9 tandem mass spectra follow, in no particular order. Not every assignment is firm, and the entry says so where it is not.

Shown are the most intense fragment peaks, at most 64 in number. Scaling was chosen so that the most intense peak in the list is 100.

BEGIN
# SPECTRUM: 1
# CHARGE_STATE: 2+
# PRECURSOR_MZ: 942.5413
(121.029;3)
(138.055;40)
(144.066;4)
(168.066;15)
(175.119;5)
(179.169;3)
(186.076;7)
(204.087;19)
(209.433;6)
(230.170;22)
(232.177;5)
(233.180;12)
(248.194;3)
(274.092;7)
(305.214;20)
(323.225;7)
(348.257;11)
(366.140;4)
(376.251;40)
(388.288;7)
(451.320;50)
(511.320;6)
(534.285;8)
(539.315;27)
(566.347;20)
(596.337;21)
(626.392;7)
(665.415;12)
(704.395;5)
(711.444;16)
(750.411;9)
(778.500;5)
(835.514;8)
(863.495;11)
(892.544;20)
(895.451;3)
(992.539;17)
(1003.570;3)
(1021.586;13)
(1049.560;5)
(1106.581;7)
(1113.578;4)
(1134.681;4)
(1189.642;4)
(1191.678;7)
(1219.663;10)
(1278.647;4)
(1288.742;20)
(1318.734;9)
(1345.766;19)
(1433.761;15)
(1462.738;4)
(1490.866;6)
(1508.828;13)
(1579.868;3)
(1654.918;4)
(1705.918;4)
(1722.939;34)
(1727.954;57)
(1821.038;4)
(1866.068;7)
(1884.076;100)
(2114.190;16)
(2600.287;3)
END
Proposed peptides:
- (tmtpro)-AYGPGLEGGLVN(deam)K(tmtpro) (0.99)
Molecular formula: C73[13C]14H140N16[15N]4O25
Intensity explained: 57%
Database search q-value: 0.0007
Neutral mass: 1883.068 Da
Matched peaks: intact tag at 305.21, a1 at 348.26, b1 at 376.25, y1 at 451.32, a2 at 511.32, b2 at 539.32, y2 at 566.35, b3 at 596.34, y3 at 665.42, b5 at 750.41, y4 at 778.50, y5 at 835.51, b6 at 863.50, y6 at 892.54, b7 at 992.54, y7-H2O at 1003.57, y7 at 1021.59, b8 at 1049.56, b9 at 1106.58, b10 at 1219.66, y10 at 1288.74, b11 at 1318.73, y11 at 1345.77, b12 at 1433.76, y12 at 1508.83, precursor at 1884.08

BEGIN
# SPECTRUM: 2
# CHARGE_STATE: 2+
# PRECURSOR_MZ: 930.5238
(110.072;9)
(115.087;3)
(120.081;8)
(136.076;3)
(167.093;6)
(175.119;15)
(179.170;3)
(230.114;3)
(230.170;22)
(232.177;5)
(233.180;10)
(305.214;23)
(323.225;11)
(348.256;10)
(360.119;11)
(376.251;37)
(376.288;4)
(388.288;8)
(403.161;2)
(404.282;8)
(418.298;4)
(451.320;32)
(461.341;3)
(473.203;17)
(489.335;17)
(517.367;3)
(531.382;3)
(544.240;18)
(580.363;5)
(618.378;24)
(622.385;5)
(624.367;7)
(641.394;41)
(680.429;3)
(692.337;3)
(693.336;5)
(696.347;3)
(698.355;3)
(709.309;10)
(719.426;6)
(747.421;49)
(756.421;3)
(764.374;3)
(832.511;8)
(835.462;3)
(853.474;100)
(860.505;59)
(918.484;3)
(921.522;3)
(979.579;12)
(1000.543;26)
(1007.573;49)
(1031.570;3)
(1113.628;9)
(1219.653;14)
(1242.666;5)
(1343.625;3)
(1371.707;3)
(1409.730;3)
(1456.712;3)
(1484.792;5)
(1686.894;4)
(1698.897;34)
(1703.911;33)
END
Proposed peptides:
- (tmtpro)-ALEELFPDW(kyn)K(tmtpro) (0.90)
Molecular formula: C75[13C]14H136N14[15N]4O24
Intensity explained: 66%
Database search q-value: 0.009
Neutral mass: 1859.033 Da
Matched peaks: F immonium at 120.08, intact tag at 305.21, a1 at 348.26, b1 at 376.25, PDW(kyn) internal at 403.16, y1 at 451.32, a2 at 461.34, b2 at 489.34, b3 at 618.38, y2-NH3 at 624.37, y2 at 641.39, a4 at 719.43, b4 at 747.42, y3 at 756.42, a5 at 832.51, y4-H2O at 835.46, y4 at 853.47, b5 at 860.51, precursor-H2O++ at 921.52, a6 at 979.58, y5 at 1000.54, b6 at 1007.57, y6 at 1113.63, b8 at 1219.65, y7 at 1242.67, y8 at 1371.71, b9 at 1409.73, y9 at 1484.79

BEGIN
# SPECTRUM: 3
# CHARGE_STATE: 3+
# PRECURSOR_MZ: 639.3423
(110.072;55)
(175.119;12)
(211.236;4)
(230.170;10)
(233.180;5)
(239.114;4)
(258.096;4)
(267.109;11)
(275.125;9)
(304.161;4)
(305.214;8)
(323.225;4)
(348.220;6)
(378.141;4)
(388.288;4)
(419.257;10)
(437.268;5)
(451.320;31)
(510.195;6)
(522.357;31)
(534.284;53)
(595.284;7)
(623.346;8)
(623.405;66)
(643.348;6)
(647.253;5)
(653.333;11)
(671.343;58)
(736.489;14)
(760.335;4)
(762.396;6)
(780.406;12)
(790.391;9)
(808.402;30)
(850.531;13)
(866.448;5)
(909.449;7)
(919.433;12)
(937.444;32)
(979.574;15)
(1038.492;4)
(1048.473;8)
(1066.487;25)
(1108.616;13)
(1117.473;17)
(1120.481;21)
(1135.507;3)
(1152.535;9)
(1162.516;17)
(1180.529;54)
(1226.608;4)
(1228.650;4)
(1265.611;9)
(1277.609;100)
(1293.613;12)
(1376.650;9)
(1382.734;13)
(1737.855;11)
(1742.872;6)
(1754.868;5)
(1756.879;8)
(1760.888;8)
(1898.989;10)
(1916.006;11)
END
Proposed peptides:
- (tmtpro)-NN(deam)HHEENITAK(tmtpro) (0.98)
Molecular formula: C69[13C]14H132N20[15N]4O27
Intensity explained: 71%
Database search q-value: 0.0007
Neutral mass: 1915.005 Da
Matched peaks: H immonium at 110.07, HE-CO internal at 239.11, HE internal at 267.11, HH internal at 275.13, intact tag at 305.21, b1 at 419.26, y1 at 451.32, HEEN internal at 510.20, y2 at 522.36, b2 at 534.28, y8++ at 623.35, y3 at 623.41, a3 at 643.35, b3-H2O at 653.33, b3 at 671.34, y4 at 736.49, a4 at 780.41, b4-H2O at 790.39, b4 at 808.40, y5 at 850.53, a5 at 909.45, b5-H2O at 919.43, b5 at 937.44, y6 at 979.57, a6 at 1038.49, b6-H2O at 1048.47, b6 at 1066.49, y7 at 1108.62, a7 at 1152.54, b7-H2O at 1162.52, b7 at 1180.53, y8-NH3 at 1228.65, a8 at 1265.61, b8 at 1293.61, b9-H2O at 1376.65, y9 at 1382.73, precursor at 1916.01

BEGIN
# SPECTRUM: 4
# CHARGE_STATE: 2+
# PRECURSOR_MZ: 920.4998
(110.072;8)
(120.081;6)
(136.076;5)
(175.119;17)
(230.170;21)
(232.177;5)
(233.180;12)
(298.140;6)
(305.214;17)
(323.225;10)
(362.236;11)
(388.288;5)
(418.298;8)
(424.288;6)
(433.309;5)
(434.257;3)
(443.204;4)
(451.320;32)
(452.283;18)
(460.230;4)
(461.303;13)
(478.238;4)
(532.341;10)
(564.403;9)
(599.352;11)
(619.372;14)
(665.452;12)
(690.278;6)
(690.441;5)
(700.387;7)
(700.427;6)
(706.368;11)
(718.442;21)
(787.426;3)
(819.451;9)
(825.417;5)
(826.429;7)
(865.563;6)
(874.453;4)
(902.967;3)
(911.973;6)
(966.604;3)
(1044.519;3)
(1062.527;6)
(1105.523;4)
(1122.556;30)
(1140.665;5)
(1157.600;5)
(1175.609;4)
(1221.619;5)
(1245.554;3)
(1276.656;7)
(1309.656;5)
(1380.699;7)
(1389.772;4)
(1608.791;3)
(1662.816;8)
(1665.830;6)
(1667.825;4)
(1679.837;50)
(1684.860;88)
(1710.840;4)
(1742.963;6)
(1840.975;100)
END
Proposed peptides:
- (tmtpro)-GVASVPAEFSIW(ox)TR (0.75)
- none of these (0.25)
Neutral mass: 1838.985 Da
Matched peaks: F immonium at 120.08, y1 at 175.12, PAE internal at 298.14, intact tag at 305.21, b1 at 362.24, a2 at 433.31, y3-H2O at 460.23, b2 at 461.30, y3 at 478.24, b3 at 532.34, b4 at 619.37, b5-H2O at 700.43, b5 at 718.44, y6 at 825.42, y9-NH3 at 1105.52, y9 at 1122.56, y10 at 1221.62

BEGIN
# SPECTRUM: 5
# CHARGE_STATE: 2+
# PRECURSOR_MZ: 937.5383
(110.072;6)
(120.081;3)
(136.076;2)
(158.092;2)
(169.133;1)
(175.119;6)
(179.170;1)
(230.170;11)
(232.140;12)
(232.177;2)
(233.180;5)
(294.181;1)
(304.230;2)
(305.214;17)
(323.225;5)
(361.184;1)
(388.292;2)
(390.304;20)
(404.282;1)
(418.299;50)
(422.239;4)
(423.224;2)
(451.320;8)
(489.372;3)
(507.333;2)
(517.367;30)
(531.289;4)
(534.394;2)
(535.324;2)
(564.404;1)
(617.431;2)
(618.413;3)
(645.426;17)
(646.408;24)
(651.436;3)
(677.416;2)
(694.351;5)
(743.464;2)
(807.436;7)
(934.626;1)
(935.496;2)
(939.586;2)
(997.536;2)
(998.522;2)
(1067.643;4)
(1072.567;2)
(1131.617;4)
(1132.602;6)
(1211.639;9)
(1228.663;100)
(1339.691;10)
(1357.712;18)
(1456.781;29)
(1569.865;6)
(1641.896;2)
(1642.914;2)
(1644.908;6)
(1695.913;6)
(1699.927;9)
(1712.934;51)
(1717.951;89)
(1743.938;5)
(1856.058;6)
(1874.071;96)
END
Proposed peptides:
- (tmtpro)-LVQ(deam)PPVQIYGLEGR (0.99)
Molecular formula: C80[13C]7H141N19[15N]2O24
Intensity explained: 64%
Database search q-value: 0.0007
Neutral mass: 1873.062 Da
Matched peaks: Y immonium at 136.08, y1-NH3 at 158.09, y1 at 175.12, y2 at 232.14, PPV internal at 294.18, intact tag at 305.21, y3 at 361.18, a1 at 390.30, b1 at 418.30, PPVQ internal at 422.24, VQ(deam)PP internal at 423.22, a2 at 489.37, b2 at 517.37, y5 at 531.29, PPVQI internal at 535.32, a3 at 618.41, b3 at 646.41, y6 at 694.35, b4 at 743.46, y7 at 807.44, y8 at 935.50, b6 at 939.59, b7 at 1067.64, y10 at 1131.62, y11-NH3 at 1211.64, y11 at 1228.66, y12-H2O at 1339.69, y12 at 1357.71, y13 at 1456.78, precursor at 1874.07

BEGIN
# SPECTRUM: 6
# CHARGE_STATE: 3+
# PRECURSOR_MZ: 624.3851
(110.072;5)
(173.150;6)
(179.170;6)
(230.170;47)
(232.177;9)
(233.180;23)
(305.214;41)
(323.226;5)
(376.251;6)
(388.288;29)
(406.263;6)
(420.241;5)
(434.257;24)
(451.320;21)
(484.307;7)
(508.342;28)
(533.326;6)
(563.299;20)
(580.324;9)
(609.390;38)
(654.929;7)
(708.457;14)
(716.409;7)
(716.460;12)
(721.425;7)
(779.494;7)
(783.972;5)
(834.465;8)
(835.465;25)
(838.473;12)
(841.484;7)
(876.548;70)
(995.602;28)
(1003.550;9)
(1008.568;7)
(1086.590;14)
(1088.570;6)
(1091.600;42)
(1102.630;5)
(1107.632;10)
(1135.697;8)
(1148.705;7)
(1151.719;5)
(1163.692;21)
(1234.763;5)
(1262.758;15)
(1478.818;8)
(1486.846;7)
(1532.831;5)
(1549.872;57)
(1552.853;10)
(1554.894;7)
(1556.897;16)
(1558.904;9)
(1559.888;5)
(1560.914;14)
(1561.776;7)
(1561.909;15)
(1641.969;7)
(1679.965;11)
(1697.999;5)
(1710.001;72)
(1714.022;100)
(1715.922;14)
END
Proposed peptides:
- (tmtpro)-Q(deam)EK(tmtpro)PAVTGK(tmtpro) (0.99)
Molecular formula: C65[13C]21H146N14[15N]6O24
Intensity explained: 33%
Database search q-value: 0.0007
Neutral mass: 1870.133 Da
Matched peaks: intact tag at 305.21, a1 at 406.26, b1 at 434.26, y1 at 451.32, y2 at 508.34, b2 at 563.30, y3 at 609.39, y7++ at 654.93, y4 at 708.46, y5 at 779.49, y6 at 876.55, b3 at 995.60, a5 at 1135.70, b5 at 1163.69, a6 at 1234.76, b6 at 1262.76

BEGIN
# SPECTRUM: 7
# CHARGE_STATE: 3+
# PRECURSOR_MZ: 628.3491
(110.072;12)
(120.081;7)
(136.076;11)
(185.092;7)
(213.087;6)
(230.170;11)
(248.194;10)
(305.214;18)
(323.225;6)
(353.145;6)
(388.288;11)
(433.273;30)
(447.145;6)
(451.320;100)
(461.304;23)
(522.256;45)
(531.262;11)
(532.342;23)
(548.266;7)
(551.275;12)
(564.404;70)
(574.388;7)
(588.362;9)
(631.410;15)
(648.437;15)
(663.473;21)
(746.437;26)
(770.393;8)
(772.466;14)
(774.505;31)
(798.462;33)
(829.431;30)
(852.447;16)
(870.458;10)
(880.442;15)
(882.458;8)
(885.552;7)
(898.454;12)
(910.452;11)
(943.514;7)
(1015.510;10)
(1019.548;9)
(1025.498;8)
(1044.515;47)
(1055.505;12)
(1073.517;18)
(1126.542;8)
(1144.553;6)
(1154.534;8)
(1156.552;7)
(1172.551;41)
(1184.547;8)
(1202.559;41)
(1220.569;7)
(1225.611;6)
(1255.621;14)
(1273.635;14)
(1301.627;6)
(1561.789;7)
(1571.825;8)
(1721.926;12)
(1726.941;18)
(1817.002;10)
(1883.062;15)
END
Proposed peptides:
- (tmtpro)-QVVDSAYEVIK(tmtpro) plus an aluminium ion in place of three protons (+23.958 Da), site not determined (0.90)
Neutral mass: 1882.025 Da
Matched peaks: Y immonium at 136.08, intact tag at 305.21, b1 at 433.27, y1 at 451.32, b2 at 532.34, y2 at 564.40, b3 at 631.41, y3 at 663.47, b4 at 770.39, y4-H2O at 774.51, b6-H2O at 910.45, b7-H2O at 1073.52, b8-H2O at 1202.56, b8 at 1220.57, b9-H2O at 1301.63

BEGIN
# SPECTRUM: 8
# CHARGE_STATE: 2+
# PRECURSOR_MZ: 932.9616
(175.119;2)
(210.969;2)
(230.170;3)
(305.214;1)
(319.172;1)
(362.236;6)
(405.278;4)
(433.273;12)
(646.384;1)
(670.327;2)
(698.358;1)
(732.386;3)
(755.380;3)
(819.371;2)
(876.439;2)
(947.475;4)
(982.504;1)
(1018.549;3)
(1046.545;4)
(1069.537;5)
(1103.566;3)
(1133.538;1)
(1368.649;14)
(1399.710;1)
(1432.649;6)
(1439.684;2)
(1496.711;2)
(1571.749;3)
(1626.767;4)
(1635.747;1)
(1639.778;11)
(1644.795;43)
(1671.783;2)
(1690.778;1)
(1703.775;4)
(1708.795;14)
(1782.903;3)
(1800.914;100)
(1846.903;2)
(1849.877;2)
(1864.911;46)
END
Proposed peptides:
- (tmtpro)-GAP(ox)GESGAVGPAGAM(ox)GSR (0.70)
- none of these (0.30)
Neutral mass: 1863.909 Da
Matched peaks: y1 at 175.12, intact tag at 305.21, y3 at 319.17, b1 at 362.24, a2 at 405.28, b2 at 433.27, y8-CH4SO at 698.36, b5 at 732.39, y9-CH4SO at 755.38, y9 at 819.37, b7 at 876.44, b8 at 947.48, y12-CH4SO at 982.50, a9 at 1018.55, b9 at 1046.55, y13-CH4SO at 1069.54, b10 at 1103.57, y13 at 1133.54, y16-CH4SO at 1368.65, b14 at 1399.71, y16 at 1432.65, y17-CH4SO at 1439.68, precursor at 1864.91

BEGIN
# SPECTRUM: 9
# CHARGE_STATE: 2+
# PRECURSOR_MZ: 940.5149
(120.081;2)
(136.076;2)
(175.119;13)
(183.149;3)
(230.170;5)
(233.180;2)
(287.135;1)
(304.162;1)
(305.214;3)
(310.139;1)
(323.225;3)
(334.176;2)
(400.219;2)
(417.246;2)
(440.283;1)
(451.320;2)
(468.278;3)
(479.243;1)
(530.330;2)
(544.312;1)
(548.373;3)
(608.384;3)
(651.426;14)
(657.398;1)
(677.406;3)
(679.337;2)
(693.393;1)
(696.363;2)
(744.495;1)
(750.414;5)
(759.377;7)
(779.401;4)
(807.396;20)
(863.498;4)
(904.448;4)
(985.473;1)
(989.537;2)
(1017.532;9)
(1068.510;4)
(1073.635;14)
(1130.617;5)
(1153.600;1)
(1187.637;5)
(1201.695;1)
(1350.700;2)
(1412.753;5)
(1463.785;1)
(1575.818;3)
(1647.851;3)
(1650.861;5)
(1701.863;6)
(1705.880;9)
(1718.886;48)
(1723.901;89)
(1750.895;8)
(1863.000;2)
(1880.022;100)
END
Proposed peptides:
- (tmtpro)-YD(-h2o)GGQPILGYILER (0.85)
- none of these (0.15)
Molecular formula: C81[13C]7H135N19[15N]2O24
Intensity explained: 49%
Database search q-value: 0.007
Neutral mass: 1879.015 Da
Matched peaks: Y immonium at 136.08, y1 at 175.12, y2-NH3 at 287.14, y2 at 304.16, intact tag at 305.21, LGY internal at 334.18, y3-NH3 at 400.22, y3 at 417.25, a1 at 440.28, b1 at 468.28, y4 at 530.33, PILGY internal at 544.31, PILGYI internal at 657.40, b4 at 679.34, y5 at 693.39, y6 at 750.41, a5 at 779.40, b5 at 807.40, y7 at 863.50, b6 at 904.45, a7 at 989.54, b7 at 1017.53, y9 at 1073.64, b8 at 1130.62, b9 at 1187.64, y10 at 1201.70, b10 at 1350.70, y13 at 1412.75, b11 at 1463.79, precursor at 1880.02

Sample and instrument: Material from Python bivittatus was analysed. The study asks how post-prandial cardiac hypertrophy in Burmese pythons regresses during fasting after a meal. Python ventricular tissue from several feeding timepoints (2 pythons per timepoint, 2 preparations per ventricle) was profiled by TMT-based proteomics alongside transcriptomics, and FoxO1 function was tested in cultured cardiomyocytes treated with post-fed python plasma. Protease used: trypsin. The experiment used Q Exactive HF-X as its mass spectrometer. Charge deconvolution was applied to those fragments whose charge was readable.